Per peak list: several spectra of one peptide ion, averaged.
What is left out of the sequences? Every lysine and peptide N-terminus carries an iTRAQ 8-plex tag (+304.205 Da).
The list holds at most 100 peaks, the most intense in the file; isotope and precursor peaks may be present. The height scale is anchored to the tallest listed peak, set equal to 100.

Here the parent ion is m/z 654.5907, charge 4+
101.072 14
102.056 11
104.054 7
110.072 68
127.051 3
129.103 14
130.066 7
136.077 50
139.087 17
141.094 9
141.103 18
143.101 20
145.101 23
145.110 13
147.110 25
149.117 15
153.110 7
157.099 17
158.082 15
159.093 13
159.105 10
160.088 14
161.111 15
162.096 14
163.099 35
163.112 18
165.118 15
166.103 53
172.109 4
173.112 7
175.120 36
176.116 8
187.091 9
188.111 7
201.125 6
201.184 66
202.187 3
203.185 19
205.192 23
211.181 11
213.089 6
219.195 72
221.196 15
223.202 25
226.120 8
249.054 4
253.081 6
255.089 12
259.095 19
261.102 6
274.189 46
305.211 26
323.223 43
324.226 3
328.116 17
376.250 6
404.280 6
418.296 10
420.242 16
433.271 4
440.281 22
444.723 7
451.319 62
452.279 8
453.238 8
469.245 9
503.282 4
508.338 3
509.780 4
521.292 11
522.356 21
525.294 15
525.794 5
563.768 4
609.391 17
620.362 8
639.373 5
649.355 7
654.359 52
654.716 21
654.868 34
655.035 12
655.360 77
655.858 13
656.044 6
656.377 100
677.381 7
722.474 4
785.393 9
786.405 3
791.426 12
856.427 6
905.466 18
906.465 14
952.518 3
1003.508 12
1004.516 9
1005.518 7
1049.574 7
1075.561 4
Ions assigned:
mz,ion
451.319,y1 +K
522.356,y2 +A
609.391,y3 +S
722.474,y4 +L
952.518,y6 +N(deam)D
1049.574,y7 +P
525.294,y7²⁺
420.242,b1 +D
521.292,b2 +T
620.362,b3 +V
677.381,b4 +G
791.426,b5 +N
905.466,b6 +N
1075.561,b8 +IG
503.282,b2-H2O
136.077,imm Y
305.211,whole tag
525.794,y7²⁺ iso1
906.465,b6 iso1
Best candidate: DTVGNNIGVYDNPN(deam)DLSAK
Confidence: 0.98
Chemical formula: C98[13C]14H179N29[15N]2O40
Bonds covered: 13 of 18
Protein match: Formate dehydrogenase-O iron-sulfur subunit (fdoH, P0AAJ5)
Protein's organism: Escherichia coli
Order not fixed by the main ion series: I7-G8, V9-N12, N14-D15

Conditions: The material is from Escherichia coli. Which fragmentation method? HCD.